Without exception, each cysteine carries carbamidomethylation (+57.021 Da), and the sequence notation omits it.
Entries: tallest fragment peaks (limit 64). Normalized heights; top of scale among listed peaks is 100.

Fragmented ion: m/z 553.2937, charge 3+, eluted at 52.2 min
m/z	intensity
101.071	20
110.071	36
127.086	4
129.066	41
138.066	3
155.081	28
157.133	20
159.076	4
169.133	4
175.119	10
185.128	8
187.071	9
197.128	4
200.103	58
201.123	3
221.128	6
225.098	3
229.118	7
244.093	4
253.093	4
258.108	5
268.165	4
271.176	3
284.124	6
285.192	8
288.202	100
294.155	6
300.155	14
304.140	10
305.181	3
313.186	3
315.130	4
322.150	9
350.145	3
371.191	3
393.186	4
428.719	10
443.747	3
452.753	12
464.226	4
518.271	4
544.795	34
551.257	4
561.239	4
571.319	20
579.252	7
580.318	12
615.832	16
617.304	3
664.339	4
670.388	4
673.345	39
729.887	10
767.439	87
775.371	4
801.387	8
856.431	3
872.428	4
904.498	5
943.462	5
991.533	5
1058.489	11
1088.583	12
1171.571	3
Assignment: GAALDAAPSHPVPADLR (prob. 99%)
Elemental formula: C72H116N22O23; Mass error: +0.5 ppm; Share of listed intensity explained: 83%; Neutral mass: 1656.859 Da; Residues the ladder does not order: G1-A2, P13-D15
Annotated peaks:
y1 175.119
y2 288.202
y5 571.319
y6 670.388
y7 767.439
y8 904.498
y8(2+) 452.753
y9 991.533
y10 1088.583
y10(2+) 544.795
y11(2+) 580.318
y12(2+) 615.832
y13(2+) 673.345
y14(2+) 729.887
b2 129.066
b3 200.103
b4 313.186
y2-NH3 271.176
y8-H2O(2+) 443.747
y13-H2O(2+) 664.339
a2 101.071
a4 285.192
AL-CO internal 157.133
DA-CO internal 159.076
PV-CO internal 169.133
AL internal 185.128
DA internal 187.071
PV internal 197.128
LD-CO internal 201.123
SH internal 225.098
LD internal 229.118
DAA internal 258.108
VPA internal 268.165
PAD internal 284.124
ALD internal 300.155
PSH-H2O internal 304.140
PSH internal 322.150
AALD internal 371.191
APSH internal 393.186
PSHPV internal 518.271
Imm-H 110.071

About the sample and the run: The sample was obtained from Homo sapiens. Sample details: method: Q Exactive, LC-MS/MS. Fragmentation type: HCD.